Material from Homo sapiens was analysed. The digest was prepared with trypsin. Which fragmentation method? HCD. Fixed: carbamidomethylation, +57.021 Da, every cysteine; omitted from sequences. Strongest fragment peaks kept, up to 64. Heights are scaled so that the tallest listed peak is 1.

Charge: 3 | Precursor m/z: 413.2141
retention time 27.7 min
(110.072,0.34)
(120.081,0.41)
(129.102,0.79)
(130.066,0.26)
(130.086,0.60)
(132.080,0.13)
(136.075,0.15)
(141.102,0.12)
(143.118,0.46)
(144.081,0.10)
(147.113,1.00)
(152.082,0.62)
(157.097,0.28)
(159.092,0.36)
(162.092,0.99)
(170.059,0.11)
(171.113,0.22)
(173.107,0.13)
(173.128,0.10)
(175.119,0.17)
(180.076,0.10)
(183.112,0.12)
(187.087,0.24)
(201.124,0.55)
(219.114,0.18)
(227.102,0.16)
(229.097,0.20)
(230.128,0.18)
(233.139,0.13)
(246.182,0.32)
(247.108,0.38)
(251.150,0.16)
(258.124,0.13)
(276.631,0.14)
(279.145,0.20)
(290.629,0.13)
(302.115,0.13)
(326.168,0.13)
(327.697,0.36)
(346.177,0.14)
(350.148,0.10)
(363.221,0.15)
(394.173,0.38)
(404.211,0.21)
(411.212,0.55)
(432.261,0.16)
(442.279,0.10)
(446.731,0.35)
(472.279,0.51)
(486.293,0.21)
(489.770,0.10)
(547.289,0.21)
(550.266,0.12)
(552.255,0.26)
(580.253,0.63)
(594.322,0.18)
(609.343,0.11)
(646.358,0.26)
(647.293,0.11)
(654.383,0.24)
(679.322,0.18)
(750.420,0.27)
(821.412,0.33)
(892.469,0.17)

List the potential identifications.
(+42.01)-FGVAPDHPEVK, probability 99%

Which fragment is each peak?
Imm-H 110.072; Imm-F 120.081; y1-H2O 129.102; y1-NH3 130.086; y1 147.113; a1 162.092; a2 219.114; b2-H2O 229.097; y2 246.182; b2 247.108; b3 346.177; internal PDH 350.148; y7++ 411.212; y8++ 446.731; y4 472.279; y5 609.343; y7 821.412

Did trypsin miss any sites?
No missed sites.

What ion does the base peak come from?
m/z 147.113 is y1: the last residue (K), charge 1+.

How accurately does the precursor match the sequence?
theoretical_mz=413.2119; error=+5.3 ppm.